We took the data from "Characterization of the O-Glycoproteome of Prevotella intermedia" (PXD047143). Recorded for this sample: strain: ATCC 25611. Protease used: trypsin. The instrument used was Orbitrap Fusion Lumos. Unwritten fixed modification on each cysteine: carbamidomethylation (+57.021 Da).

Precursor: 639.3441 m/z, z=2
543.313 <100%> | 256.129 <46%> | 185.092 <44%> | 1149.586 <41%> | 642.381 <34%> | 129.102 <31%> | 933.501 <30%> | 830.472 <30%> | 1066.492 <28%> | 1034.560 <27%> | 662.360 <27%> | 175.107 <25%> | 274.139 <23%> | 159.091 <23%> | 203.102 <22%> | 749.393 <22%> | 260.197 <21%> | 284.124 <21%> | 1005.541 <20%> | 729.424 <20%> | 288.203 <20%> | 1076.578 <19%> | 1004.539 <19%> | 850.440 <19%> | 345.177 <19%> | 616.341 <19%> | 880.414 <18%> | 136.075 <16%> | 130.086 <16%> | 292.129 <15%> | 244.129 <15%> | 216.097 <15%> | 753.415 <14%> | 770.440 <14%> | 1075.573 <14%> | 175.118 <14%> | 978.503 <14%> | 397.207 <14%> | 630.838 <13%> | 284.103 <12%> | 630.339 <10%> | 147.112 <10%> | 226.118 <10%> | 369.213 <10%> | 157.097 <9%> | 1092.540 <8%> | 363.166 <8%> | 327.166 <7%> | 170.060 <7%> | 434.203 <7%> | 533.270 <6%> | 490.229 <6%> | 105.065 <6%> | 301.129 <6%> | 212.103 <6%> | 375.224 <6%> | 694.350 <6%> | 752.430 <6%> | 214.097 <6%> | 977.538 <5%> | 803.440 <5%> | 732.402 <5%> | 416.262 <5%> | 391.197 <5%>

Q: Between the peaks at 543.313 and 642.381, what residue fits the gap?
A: The gap amounts to 99.068; the matching residue is valine (V) at residue mass 99.068.

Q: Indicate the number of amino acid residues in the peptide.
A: Residue count: 12.

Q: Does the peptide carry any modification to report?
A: No reportable modification.

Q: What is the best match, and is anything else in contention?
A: TTAAYQVPADIK
Conf.: fairly confident, 90%

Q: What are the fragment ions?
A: 129.102 [y1-H2O], 130.086 [y1-NH3], 136.075 [imm. Y], 147.112 [y1], 175.107 [a2], 185.092 [b2-H2O], 203.102 [b2], 226.118 [TAA-H2O internal], 244.129 [TAA internal], 256.129 [b3-H2O], 260.197 [y2], 274.139 [b3], 284.124 [PAD internal], 292.129 [YQ internal], 327.166 [b4-H2O], 345.177 [b4], 363.166 [AYQ internal], 375.224 [y3], 391.197 [YQV internal], 397.207 [PADI internal], 434.203 [AAYQ internal], 490.229 [b5-H2O], 543.313 [y5], 630.339 [p-H2O(2+)], 630.838 [p-H2O(2+)+i], 642.381 [y6], 752.430 [y7-H2O], 753.415 [y7-NH3], 770.440 [y7], 933.501 [y8], 1004.539 [y9], 1005.541 [y9+i], 1075.573 [y10]

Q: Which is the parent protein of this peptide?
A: Cell surface protein (CUC04_06505, A0A2G9II70), residues 261 to 272.

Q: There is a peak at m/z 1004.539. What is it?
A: What appears at m/z 1004.539 is y9, namely the last 9 residues (AYQVPADIK), charge 1+.

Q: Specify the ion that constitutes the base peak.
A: You are looking at y5 at m/z 543.313, which corresponds to the last 5 residues (PADIK), charge 1+.

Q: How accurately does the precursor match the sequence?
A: The mass error is +5.7 ppm, as the calculated m/z is 639.3404.